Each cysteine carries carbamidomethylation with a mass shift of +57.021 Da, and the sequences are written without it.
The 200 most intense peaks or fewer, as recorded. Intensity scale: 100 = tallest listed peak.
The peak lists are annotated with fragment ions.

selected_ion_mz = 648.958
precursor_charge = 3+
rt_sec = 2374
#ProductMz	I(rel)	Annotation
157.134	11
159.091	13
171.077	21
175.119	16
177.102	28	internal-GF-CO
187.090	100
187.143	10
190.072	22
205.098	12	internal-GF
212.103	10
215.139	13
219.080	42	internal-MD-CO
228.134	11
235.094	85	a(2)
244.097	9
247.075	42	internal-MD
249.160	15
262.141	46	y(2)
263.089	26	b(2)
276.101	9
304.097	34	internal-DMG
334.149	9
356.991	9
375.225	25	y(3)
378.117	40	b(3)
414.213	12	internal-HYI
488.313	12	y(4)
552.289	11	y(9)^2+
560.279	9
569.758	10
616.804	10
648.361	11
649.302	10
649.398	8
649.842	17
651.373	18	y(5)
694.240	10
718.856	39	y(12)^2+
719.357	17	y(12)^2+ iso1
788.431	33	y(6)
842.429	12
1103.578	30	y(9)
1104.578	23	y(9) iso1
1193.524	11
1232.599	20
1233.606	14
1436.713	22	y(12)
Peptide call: MMDMGFEDTVHYILDK - secure
Chemical formula: C85H129N19O27S3 | Theoretical neutral mass: 1943.8467 Da | Matched intensity: 59% | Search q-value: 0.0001 | Measured neutral mass: 1943.852 Da | Order not shown by the fragments: G5-E7, D8-V10, D15-K16

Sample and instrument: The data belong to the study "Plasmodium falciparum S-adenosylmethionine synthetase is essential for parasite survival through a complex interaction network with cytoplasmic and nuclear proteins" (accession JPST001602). Sample conditions: organism: Plasmodium falciparum; strain: NF54; extract: streptavidin pull-down of biotinylated proteins; method: nanoLC-MS/MS Orbitrap Exploris 480 DDA positive mode. Enzyme: trypsin. Fragmentation type: HCD.